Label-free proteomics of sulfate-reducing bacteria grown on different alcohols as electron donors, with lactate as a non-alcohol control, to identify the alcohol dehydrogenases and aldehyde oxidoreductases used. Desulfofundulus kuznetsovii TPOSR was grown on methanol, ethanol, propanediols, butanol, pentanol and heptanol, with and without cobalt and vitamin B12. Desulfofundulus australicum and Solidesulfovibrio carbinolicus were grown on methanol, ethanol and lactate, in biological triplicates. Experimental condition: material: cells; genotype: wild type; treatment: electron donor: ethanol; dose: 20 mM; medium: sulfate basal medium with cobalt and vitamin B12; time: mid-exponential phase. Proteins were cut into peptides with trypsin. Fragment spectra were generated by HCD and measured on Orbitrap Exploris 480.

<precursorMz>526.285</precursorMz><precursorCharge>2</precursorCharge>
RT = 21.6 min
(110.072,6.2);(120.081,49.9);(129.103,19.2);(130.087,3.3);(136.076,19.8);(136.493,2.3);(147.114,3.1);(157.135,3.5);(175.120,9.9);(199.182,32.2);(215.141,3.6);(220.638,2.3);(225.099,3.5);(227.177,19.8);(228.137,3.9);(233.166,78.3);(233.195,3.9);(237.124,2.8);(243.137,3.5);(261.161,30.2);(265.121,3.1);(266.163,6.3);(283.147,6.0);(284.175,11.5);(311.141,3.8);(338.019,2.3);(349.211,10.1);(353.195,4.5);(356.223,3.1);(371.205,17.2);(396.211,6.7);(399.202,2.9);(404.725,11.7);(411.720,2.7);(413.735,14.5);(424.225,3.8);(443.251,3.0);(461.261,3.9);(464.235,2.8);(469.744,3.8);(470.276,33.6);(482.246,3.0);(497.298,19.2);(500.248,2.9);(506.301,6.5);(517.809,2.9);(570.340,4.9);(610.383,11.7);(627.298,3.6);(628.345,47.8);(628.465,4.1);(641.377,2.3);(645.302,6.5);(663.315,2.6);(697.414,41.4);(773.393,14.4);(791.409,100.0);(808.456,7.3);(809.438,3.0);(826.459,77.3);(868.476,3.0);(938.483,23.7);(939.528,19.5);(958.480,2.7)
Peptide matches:
* LFYTGVSHK (99%)
Elemental formula: C50H74N12O13; Monoisotopic mass: 1050.5498 Da; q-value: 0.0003; From protein: Elongation factor G (fusA, A0A4P6HNU5); Measured neutral mass: 1050.555 Da
Peak identities: 110.072 [imm H] | 120.081 [imm F] | 129.103 [y1-18] | 130.087 [y1-17] | 136.076 [imm Y] | 147.114 [y1] | 225.099 [internal SH] | 233.166 [a2] | 237.124 [internal YT-28] | 261.161 [b2] | 265.121 [internal YT] | 266.163 [y2-18] | 283.147 [internal FY-28] | 284.175 [y2] | 311.141 [internal FY] | 353.195 [y3-18] | 371.205 [y3] | 396.211 [y7^2] | 424.225 [b3] | 469.744 [y8^2] | 470.276 [y4] | 628.345 [y6] | 773.393 [y7-18] | 791.409 [y7] | 938.483 [y8]